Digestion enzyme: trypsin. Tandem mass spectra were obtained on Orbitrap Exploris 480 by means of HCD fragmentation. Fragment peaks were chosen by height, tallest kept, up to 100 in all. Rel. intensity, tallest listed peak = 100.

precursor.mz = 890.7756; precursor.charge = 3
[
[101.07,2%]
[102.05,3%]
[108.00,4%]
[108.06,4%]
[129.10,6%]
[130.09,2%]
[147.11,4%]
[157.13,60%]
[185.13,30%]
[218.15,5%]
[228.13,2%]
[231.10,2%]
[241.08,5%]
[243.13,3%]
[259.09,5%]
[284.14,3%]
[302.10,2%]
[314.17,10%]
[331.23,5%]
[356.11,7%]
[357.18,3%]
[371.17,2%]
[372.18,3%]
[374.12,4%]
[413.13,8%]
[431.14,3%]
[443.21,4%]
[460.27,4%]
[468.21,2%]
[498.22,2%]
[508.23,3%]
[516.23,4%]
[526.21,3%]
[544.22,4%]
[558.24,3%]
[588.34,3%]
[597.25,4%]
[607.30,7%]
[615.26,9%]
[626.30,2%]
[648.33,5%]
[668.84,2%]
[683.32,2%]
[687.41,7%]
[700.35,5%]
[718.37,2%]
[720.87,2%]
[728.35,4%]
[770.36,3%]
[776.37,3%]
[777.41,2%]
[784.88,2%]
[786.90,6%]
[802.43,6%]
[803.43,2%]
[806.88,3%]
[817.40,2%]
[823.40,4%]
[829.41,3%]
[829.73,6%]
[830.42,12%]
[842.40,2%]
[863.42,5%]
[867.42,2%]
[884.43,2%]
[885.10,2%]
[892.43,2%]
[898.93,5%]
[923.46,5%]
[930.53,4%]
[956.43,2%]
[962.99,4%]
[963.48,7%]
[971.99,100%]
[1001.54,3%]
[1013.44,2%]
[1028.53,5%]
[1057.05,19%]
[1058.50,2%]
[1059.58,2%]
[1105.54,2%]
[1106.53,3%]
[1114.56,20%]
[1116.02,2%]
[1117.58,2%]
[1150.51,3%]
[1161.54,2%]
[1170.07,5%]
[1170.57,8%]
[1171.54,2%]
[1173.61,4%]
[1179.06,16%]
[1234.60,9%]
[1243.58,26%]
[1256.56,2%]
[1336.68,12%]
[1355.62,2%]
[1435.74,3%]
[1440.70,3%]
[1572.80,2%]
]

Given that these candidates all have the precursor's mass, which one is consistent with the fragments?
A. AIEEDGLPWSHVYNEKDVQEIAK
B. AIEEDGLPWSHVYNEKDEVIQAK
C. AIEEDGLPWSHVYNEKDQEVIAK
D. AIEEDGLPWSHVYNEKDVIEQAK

Answer: A (AIEEDGLPWSHVYNEKDVQEIAK). b and y ions that find a matching peak: 30 for A, 28 for B, 28 for C and 28 for D.

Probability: 0.99
Peak labels: 147.11 y(1); 218.15 y(2); 331.23 y(3); 460.27 y(4); 588.34 y(5); 687.41 y(6); 802.43 y(7); 930.53 y(8); 1059.58 y(9); 1173.61 y(10); 1336.68 y(11); 668.84 y(11)(2+); 1435.74 y(12); 718.37 y(12)(2+); 1572.80 y(13); 786.90 y(13)(2+); 830.42 y(14)(2+); 923.46 y(15)(2+); 971.99 y(16)(2+); 1028.53 y(17)(2+); 1057.05 y(18)(2+); 1114.56 y(19)(2+); 1179.06 y(20)(2+); 1243.58 y(21)(2+); 185.13 b(2); 314.17 b(3); 443.21 b(4); 558.24 b(5); 615.26 b(6); 728.35 b(7); 129.10 y(1)-H2O; 130.09 y(1)-NH3; 962.99 y(16)-H2O(2+); 963.48 y(16)-NH3(2+); 1105.54 y(19)-H2O(2+); 1170.07 y(20)-H2O(2+); 1170.57 y(20)-NH3(2+); 1234.60 y(21)-H2O(2+); 597.25 b(6)-H2O; 1161.54 b(20)-H2O(2+); 157.13 a(2); 700.35 a(7); 885.10 prec-NH3(3+); 228.13 internal VQ; 231.10 internal EE-CO; 241.08 internal EE-H2O; 243.13 internal IE; 259.09 internal EE; 284.14 internal PW; 302.10 internal EDG; 356.11 internal EED-H2O; 357.18 internal VQE; 371.17 internal PWS; 372.18 internal IEE; 374.12 internal EED; 431.14 internal EEDG; 508.23 internal PWSH; 607.30 internal PWSHV; 770.36 internal PWSHVY; 101.07 Imm-Q; 102.05 Imm-E